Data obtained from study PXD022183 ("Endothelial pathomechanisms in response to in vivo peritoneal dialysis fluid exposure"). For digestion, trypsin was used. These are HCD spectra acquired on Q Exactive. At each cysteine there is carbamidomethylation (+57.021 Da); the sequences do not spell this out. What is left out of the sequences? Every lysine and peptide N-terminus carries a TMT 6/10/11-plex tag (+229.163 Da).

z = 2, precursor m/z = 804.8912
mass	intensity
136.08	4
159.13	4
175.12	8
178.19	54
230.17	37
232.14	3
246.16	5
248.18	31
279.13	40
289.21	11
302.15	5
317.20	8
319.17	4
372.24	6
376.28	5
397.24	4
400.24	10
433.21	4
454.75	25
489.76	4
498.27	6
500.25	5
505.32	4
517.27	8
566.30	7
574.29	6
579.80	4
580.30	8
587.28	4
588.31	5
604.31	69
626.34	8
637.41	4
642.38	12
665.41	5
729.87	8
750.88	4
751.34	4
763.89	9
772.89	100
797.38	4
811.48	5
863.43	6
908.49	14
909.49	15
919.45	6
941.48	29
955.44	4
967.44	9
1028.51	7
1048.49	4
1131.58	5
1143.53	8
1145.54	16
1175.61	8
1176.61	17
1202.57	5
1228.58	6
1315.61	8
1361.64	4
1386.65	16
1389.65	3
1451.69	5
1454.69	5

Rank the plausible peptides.
SM[Oxidation]PESLDSPTSGR (95%)

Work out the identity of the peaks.
  175.12 y1
  230.17 whole tag
  232.14 y2
  289.21 a1
  302.15 y3-NH3
  317.20 b1
  319.17 y3
  400.24 b2-CH4SO
  500.25 y5-NH3
  517.27 y5
  587.28 y6-NH3
  604.31 y6
  626.34 b4-CH4SO
  772.89 p-CH4SO++
  919.45 y9
  941.48 b7-CH4SO
  1028.51 b8-CH4SO
  1048.49 y10
  1145.54 y11
  1228.58 y12-CH4SO

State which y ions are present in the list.
y1, y2, y3, y5, y6, y9, y10 and y11.

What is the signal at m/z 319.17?
Ion: y3. m/z: 319.17. Corresponds to the last 3 residues (SGR), charge 1+.

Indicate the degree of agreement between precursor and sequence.
Referenced to the computed m/z of 804.8905, the error is +0.9 ppm.